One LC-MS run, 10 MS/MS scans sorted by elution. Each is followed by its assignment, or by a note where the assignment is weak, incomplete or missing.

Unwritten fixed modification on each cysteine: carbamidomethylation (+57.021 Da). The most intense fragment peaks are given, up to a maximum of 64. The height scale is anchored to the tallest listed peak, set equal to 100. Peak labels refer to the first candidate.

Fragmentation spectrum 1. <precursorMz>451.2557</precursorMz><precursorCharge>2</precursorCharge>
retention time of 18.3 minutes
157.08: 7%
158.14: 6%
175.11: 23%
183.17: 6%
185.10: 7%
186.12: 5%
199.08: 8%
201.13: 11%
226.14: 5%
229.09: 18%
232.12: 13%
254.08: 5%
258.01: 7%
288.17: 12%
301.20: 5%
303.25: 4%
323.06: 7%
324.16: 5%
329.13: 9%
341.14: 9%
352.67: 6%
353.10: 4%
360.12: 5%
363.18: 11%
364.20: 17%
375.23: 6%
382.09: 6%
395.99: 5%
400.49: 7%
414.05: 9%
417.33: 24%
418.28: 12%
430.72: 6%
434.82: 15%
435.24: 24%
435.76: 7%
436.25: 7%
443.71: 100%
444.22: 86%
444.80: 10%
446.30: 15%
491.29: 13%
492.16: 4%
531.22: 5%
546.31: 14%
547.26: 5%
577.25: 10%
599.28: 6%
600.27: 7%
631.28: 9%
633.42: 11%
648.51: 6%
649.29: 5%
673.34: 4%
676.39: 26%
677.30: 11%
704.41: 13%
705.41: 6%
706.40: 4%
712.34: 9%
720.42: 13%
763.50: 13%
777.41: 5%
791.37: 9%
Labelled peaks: none
Matches: none found

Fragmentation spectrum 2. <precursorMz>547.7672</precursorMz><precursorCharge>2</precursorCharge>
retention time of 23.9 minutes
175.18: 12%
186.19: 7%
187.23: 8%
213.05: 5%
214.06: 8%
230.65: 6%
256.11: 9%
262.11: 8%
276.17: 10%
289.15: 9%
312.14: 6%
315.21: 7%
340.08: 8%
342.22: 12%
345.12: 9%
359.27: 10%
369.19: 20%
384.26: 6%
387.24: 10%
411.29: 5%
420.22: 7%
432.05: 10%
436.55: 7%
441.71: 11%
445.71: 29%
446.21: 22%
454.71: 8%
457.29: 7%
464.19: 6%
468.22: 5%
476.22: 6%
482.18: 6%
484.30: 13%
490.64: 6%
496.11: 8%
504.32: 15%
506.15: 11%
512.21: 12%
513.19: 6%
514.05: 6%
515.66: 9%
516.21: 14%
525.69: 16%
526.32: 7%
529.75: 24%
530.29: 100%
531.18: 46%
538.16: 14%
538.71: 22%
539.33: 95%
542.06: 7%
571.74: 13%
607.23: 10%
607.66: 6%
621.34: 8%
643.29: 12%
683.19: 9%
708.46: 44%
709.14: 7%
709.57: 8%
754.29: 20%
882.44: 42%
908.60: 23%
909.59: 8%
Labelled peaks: 175.18 -> y1 | 276.17 -> y2 | 506.15 -> y4 | 621.34 -> y5 | 708.46 -> y6 | 411.29 -> y7 2+ | 908.60 -> y8 | 187.23 -> b2 | 387.24 -> b4 | 256.11 -> b3-H2O | 369.19 -> b4-H2O | 359.27 -> a4 or y3-H2O | 538.71 -> prec-H2O 2+ | 909.59 -> y8 isotope
Matches:
1. VSSISDETTR [highly likely]
Modified residues: none | Precursor error: -4.8 ppm | Matched intensity: 21% | Bonds covered: 7 of 9 | Protein: GATA-type domain-containing protein (AB1Y20_015326, A0AB34K0I5) | Position in protein: 161-170 | Order taken from the database: V1-S2, E7-T8

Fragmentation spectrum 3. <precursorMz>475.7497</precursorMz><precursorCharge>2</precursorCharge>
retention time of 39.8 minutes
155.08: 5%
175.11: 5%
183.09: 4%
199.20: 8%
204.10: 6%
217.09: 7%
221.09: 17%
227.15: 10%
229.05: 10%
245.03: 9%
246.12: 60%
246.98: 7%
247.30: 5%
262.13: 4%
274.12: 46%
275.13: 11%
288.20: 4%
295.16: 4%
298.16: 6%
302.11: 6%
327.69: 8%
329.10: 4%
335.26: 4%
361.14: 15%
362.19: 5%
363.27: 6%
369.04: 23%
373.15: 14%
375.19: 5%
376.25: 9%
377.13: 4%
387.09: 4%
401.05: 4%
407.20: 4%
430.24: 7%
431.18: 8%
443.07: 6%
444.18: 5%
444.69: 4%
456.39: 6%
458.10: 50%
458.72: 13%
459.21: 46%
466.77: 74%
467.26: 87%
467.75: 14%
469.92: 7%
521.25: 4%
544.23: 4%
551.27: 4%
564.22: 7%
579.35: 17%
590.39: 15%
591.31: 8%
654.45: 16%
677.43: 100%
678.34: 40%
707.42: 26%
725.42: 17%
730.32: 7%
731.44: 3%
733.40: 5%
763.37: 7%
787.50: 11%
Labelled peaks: 204.10 -> y2 | 376.25 -> y4 | 590.39 -> y6 | 677.43 -> y7 | 274.12 -> b2 | 361.14 -> b3 | 246.12 -> a2 | 466.77 -> prec-H2O 2+ | 362.19 -> b3 isotope | 678.34 -> y7 isotope
Matches:
1. CLSLTTAGK [about even]

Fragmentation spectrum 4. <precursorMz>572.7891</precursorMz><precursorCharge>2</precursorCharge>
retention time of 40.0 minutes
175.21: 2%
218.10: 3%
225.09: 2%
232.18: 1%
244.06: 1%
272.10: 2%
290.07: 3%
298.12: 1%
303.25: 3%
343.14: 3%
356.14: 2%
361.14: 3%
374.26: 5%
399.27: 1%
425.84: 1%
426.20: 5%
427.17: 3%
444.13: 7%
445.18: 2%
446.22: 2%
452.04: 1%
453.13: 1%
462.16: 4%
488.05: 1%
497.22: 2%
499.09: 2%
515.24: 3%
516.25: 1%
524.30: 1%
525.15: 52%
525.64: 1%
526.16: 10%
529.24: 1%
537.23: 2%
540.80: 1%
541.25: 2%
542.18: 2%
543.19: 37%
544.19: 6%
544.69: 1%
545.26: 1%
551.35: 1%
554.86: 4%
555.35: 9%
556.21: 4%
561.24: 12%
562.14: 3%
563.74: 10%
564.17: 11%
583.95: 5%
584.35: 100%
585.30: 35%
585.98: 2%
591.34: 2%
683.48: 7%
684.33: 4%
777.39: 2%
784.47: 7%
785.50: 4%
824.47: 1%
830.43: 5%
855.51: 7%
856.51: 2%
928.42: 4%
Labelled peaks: none
Matches: no confident match

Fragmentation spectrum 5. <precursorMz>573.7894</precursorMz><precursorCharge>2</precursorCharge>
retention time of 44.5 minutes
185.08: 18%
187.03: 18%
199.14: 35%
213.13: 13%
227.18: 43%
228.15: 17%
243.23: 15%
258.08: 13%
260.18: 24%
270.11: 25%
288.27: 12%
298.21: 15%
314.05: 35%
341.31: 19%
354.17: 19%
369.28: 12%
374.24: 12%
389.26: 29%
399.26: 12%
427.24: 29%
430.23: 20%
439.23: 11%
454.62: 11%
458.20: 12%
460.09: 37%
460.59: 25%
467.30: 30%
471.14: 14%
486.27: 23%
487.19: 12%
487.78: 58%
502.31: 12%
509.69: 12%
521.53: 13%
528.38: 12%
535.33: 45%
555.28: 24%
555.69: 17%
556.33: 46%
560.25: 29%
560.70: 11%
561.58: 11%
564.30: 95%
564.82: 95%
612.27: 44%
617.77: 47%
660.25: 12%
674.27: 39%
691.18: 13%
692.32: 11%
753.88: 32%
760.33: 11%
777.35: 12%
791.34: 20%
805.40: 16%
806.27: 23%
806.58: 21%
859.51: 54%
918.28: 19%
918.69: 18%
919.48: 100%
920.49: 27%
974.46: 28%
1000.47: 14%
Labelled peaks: 535.33 -> y4 | 859.51 -> y7 | 430.23 -> y7 2+ | 974.46 -> y8 | 487.78 -> y8 2+ | 288.27 -> b3 | 612.27 -> b6 | 1000.47 -> b9 | 270.11 -> b3-H2O | 260.18 -> a3 | 564.30 -> prec-H2O 2+
Matches:
1. ATDPLNPQYK [about even]

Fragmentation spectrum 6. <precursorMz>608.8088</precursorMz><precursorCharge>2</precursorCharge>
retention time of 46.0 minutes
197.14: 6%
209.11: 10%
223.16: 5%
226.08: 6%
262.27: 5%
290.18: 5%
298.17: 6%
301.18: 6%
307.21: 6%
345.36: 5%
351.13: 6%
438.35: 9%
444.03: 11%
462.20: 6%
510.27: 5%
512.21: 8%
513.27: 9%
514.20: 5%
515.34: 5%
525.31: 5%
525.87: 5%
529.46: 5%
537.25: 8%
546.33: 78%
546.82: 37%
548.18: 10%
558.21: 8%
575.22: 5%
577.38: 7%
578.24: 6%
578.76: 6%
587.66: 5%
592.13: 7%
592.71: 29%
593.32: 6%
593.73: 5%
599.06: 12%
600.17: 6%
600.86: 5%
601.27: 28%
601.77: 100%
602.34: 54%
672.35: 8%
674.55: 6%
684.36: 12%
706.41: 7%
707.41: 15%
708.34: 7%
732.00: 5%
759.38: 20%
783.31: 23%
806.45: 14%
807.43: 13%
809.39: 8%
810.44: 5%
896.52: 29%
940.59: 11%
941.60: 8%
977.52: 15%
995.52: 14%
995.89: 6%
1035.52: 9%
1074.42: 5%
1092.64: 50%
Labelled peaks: none
Matches: no reliable match

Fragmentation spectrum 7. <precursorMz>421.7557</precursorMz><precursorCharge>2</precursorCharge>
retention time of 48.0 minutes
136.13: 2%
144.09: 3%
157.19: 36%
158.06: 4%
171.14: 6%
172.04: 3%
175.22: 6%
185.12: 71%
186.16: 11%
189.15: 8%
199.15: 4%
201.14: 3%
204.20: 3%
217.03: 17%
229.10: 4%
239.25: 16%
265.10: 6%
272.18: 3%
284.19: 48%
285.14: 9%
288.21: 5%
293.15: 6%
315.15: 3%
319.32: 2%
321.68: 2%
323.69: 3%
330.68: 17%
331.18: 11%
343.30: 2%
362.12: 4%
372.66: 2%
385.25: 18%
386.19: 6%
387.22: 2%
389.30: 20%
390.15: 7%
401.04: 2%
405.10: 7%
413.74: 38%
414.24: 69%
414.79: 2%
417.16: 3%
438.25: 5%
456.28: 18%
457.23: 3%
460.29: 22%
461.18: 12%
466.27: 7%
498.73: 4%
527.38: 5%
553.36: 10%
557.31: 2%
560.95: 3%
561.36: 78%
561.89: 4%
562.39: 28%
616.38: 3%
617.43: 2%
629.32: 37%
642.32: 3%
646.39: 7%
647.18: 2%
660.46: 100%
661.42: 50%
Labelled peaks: none
Matches: unidentified

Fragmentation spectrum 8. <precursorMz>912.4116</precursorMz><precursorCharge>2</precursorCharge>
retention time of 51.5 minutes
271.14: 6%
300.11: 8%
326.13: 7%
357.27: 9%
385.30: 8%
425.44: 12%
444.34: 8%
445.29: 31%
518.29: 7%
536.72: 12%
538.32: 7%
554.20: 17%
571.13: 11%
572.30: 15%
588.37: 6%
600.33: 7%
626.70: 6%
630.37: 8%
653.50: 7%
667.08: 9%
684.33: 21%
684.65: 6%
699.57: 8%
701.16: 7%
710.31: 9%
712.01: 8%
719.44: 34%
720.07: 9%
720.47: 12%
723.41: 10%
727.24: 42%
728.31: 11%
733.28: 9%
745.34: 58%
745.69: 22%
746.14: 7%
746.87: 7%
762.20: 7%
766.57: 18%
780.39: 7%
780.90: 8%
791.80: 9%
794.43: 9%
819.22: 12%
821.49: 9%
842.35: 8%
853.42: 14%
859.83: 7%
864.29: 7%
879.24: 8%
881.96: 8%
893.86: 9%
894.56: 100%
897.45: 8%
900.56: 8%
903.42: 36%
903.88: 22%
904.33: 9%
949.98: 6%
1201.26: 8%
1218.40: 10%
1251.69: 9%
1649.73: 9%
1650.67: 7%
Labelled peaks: 445.29 -> y3 | 745.34 -> y6 | 626.70 -> y11 2+ | 300.11 -> b3 | 357.27 -> b4 | 444.34 -> b5 | 572.30 -> b6 | 719.44 -> b7 | 1649.73 -> b16 | 600.33 -> y5-NH3 | 842.35 -> y7-H2O | 900.56 -> y8-NH3 | 554.20 -> b6-H2O | 903.42 -> prec-H2O 2+ | 1650.67 -> b16 isotope
Matches:
1. [+42.0106]-ASVGSQFSTGDQGDNRR [highly likely]
Modified residues: acetylation on the N-terminus | Precursor error: -5.9 ppm | Matched intensity: 31% | Bonds covered: 8 of 16 | Protein: 60S ribosomal export protein NMD3 (AB1Y20_017774, A0AB34JQ34) | Position in protein: 2-18 | Order taken from the database: A1-V3, S8-D11, Q12-D14, N15-R16

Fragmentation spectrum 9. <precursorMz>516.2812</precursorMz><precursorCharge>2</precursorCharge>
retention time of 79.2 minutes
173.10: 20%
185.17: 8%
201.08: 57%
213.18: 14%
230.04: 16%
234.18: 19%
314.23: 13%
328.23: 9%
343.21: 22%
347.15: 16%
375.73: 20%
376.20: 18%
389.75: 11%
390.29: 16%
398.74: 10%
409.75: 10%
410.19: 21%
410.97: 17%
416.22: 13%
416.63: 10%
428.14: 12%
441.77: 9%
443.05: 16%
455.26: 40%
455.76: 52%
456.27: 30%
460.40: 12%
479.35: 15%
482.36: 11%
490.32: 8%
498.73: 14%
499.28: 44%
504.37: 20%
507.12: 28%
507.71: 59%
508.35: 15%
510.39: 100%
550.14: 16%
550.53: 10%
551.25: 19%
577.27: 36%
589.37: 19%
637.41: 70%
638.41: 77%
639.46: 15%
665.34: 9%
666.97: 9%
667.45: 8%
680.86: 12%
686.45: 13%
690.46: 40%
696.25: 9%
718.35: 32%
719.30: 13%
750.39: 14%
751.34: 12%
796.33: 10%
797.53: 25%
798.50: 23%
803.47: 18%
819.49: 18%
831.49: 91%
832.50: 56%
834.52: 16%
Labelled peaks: 234.18 -> y2 | 347.15 -> y3 | 460.40 -> y4 | 589.37 -> y5 | 718.35 -> y6 | 831.49 -> y7 | 416.22 -> y7 2+ | 201.08 -> b2 | 314.23 -> b3 | 667.45 -> b6-H2O | 173.10 -> a2 | 719.30 -> y6 isotope | 832.50 -> y7 isotope
Matches:
1. AELEELLSK [highly likely]
Modified residues: none | Precursor error: -6.6 ppm | Matched intensity: 24% | Bonds covered: 6 of 8 | Protein: TauD/TfdA-like domain-containing protein (AB1Y20_019247, A0AB34JVA2) | Position in protein: 114-122 | Order taken from the database: A1-E2, S8-K9

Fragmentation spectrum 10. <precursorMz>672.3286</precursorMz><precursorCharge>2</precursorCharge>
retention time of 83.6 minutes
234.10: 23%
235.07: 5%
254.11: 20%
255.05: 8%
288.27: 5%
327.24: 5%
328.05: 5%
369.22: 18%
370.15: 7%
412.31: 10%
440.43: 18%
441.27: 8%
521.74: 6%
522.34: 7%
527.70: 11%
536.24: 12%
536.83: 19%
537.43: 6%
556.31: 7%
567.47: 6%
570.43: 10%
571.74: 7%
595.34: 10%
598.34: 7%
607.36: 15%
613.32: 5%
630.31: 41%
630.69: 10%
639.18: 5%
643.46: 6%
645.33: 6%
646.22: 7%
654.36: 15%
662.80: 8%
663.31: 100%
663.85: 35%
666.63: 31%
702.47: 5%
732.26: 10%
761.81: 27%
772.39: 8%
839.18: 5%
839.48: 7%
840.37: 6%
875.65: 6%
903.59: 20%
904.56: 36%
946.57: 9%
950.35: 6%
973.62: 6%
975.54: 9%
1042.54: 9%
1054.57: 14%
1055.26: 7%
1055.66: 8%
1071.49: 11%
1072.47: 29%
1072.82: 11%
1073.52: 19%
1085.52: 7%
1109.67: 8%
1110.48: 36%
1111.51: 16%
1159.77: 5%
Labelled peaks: none
Matches: no peptide assigned

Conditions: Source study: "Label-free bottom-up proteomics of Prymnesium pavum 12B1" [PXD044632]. The biological source of the sample is Prymnesium parvum. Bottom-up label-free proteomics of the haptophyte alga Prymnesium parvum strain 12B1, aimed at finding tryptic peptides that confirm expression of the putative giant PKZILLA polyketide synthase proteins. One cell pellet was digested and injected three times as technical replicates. The proteins underwent trypsin digestion. Acquired on Orbitrap Fusion with CID. Fragment tolerance: 0.5 m/z.